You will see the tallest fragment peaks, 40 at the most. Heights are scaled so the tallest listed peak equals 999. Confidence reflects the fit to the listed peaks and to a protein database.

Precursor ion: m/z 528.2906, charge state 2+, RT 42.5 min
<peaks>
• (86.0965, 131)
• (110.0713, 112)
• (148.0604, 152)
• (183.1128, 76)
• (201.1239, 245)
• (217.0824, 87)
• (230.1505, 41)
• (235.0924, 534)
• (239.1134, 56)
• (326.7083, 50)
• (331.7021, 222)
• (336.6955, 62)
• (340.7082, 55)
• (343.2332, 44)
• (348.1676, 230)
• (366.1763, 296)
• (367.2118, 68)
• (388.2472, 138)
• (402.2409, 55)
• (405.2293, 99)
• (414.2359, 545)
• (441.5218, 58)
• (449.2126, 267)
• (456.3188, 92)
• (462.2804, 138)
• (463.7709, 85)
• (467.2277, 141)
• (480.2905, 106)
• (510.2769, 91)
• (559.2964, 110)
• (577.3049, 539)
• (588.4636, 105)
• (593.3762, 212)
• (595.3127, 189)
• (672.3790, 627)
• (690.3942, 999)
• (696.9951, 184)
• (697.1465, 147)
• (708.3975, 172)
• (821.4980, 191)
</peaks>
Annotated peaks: [(148.0604, "y1+"), (235.0924, "y2+"), (690.3942, "y6+"), (414.2359, "y7++"), (463.7709, "y8++"), (366.1763, "b3+"), (467.2277, "b4+"), (595.3127, "b5+"), (708.3975, "b6+"), (821.4980, "b7+"), (217.0824, "y2-H2O+"), (336.6955, "y6-H2O++"), (405.2293, "y7-H2O++"), (348.1676, "b3-H2O+"), (449.2126, "b4-H2O+"), (577.3049, "b5-H2O+"), (402.2409, "b7-H2O++"), (201.1239, "a2+"), (230.1505, "internal-TK"), (239.1134, "internal-HT"), (343.2332, "internal-TKI"), (367.2118, "internal-HTK"), (456.3188, "internal-TKII"), (480.2905, "internal-HTKI"), (86.0965, "imm(L/I)"), (110.0713, "imm(H)")]
Assignment: EVHTKIISE, 0.99
Modifications: none
Theoretical neutral mass: 1054.5659 Da
Precursor error: +0.7 ppm
Cleavages seen: 8 of 8
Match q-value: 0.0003
Neutral mass: 1054.567 Da

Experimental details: Sample species: Mus musculus. Sample details: strain: CBB6F1; material: mandible (dentary); genotype: wild type; treatment: post-mortem at 21 °C; time: 24 h post-mortem. The protein sample was treated with trypsin for digestion. Measured on Q Exactive.